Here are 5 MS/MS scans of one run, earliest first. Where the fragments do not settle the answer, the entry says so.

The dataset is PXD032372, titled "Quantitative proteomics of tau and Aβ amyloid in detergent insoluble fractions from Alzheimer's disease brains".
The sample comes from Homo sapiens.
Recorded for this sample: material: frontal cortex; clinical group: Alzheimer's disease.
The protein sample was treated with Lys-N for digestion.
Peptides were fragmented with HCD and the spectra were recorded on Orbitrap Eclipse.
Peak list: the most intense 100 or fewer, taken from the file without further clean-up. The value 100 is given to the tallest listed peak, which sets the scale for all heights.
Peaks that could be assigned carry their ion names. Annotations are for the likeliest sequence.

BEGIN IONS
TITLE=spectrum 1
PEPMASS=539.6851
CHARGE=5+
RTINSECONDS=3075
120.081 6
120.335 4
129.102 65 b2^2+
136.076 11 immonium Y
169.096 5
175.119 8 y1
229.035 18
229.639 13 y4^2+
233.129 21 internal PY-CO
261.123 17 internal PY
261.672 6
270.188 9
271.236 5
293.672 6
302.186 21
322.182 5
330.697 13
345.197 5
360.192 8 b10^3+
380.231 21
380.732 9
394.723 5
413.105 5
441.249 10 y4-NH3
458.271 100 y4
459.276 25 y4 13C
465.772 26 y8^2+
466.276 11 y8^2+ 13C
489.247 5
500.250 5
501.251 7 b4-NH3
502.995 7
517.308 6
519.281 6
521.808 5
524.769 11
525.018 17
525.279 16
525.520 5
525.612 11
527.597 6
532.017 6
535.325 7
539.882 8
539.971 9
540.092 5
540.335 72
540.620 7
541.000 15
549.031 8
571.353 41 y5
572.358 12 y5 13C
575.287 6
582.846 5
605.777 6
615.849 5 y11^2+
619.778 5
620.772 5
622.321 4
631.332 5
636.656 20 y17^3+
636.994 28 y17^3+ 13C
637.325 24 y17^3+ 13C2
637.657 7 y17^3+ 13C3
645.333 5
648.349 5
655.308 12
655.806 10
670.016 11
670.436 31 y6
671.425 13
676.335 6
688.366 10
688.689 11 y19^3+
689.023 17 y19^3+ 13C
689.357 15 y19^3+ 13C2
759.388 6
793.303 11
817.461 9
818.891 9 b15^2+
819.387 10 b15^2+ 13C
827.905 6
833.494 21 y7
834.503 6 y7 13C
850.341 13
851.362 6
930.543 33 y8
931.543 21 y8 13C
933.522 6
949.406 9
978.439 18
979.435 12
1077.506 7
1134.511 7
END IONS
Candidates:
1. KKM(ox)NLGVGAYRDDN(deam)GKPYVLPSVR (confidence 85%)

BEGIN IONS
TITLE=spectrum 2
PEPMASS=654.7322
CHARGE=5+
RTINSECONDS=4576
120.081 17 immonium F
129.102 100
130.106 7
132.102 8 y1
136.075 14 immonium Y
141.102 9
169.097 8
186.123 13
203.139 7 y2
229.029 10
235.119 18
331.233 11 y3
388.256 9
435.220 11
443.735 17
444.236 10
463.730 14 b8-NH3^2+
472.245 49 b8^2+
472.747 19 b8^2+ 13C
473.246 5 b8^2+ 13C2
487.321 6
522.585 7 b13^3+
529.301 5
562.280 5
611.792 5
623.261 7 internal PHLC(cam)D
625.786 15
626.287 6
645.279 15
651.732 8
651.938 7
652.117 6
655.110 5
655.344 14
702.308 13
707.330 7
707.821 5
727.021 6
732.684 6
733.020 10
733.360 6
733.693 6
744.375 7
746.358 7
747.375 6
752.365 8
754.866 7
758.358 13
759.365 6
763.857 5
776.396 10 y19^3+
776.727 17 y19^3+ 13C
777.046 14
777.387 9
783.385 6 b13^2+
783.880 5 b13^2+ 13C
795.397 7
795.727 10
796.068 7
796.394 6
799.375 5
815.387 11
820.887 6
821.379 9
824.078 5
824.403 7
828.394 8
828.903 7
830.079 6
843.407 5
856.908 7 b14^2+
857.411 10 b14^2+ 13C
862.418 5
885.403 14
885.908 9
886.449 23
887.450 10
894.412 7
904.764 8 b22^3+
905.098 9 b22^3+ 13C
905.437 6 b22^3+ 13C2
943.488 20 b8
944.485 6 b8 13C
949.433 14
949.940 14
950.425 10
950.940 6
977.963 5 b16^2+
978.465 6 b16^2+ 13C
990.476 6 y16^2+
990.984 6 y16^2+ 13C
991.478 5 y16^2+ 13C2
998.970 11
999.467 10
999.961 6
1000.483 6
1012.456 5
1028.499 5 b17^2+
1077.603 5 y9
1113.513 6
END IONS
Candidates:
1. KLATD(cam)KNDPHLC(cam)DFIETHYLNEQVKAI (confidence 20%)
2. KLATDK(cam)NDPHLC(cam)DFIETHYLNEQVKAI (confidence 15%)
3. KLATDKND(cam)PHLC(cam)DFIETHYLNEQVKAI (confidence 15%)
4. K(cam)LATDKNDPHLC(cam)DFIETHYLNEQVKAI (confidence 10%)

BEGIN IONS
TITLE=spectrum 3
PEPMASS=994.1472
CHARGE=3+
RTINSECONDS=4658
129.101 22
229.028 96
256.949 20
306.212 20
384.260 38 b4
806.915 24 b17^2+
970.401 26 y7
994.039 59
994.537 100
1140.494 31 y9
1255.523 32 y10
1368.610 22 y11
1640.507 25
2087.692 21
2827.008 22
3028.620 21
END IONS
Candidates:
1. KGVVPLAGTDGETTTQGLDGLSE(cam)RC(cam)AQY (confidence 35%)

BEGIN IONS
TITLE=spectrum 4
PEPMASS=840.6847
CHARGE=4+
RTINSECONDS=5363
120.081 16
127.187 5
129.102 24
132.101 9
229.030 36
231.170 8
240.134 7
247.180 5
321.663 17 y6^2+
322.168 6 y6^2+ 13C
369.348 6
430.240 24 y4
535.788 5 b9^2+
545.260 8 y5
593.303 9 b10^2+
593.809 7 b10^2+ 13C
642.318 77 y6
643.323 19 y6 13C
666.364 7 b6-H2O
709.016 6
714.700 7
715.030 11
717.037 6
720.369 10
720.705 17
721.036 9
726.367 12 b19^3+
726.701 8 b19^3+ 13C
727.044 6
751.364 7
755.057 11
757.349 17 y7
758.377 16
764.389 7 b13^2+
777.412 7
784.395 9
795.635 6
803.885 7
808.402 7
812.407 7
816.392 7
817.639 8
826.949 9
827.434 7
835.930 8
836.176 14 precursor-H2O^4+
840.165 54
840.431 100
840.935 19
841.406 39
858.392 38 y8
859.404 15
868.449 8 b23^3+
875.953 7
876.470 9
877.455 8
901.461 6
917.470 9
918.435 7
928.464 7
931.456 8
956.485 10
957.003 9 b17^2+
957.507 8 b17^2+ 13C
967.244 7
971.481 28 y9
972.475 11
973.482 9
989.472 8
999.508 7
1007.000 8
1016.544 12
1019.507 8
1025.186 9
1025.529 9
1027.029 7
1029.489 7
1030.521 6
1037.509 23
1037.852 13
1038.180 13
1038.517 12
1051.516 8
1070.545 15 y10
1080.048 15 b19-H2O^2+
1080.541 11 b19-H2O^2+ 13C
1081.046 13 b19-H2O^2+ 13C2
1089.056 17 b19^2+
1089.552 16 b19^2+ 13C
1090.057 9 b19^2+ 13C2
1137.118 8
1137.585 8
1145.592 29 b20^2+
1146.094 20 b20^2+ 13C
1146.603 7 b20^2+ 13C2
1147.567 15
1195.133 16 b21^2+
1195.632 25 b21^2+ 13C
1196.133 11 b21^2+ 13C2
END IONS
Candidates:
1. KNRPTSISWDGLD(cam)SGKLYTLVLTDPDAPSR (confidence 25%)
2. KNRPTSISWDGLDSGK(cam)LYTLVLTDPDAPSR (confidence 10%)

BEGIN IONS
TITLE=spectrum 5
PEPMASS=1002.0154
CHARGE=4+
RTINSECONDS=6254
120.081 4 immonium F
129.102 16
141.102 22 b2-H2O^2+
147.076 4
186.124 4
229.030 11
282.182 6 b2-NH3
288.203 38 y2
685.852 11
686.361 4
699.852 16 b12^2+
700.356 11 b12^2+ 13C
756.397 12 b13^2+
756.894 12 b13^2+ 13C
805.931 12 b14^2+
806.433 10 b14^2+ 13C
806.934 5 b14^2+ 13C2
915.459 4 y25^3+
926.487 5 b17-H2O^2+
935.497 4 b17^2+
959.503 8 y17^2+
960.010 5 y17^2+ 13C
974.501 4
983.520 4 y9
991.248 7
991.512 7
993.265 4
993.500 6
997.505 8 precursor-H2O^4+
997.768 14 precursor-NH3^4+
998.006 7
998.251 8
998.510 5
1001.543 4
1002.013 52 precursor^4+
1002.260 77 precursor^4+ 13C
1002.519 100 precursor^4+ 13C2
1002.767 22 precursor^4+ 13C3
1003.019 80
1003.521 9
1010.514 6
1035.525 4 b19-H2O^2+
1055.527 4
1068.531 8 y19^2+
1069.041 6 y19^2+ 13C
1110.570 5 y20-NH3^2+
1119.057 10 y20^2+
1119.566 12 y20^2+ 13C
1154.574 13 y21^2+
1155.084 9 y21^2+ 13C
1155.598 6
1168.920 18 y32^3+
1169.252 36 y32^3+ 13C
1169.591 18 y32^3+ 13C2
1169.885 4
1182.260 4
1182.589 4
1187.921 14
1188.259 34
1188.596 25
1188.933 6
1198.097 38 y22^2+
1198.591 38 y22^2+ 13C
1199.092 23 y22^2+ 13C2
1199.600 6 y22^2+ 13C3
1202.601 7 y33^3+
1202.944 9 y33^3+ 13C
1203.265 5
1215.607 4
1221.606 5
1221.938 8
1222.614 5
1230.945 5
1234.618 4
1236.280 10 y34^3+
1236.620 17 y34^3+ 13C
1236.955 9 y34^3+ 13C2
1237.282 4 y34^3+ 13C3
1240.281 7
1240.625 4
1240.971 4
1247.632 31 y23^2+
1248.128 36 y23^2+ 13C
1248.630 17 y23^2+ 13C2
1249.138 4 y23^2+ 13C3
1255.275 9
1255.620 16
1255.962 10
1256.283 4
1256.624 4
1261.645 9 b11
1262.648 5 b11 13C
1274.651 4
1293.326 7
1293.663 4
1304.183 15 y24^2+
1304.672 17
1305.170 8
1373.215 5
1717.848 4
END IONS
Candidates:
1. K(cam)LTTPTYGDLNHLVSATMSGVTTC(cam)LRFPGQLNADLR (confidence 25%)
2. (cam)-KLTTPTYGDLNHLVSATMSGVTTC(cam)LRFPGQLNADLR (confidence 10%)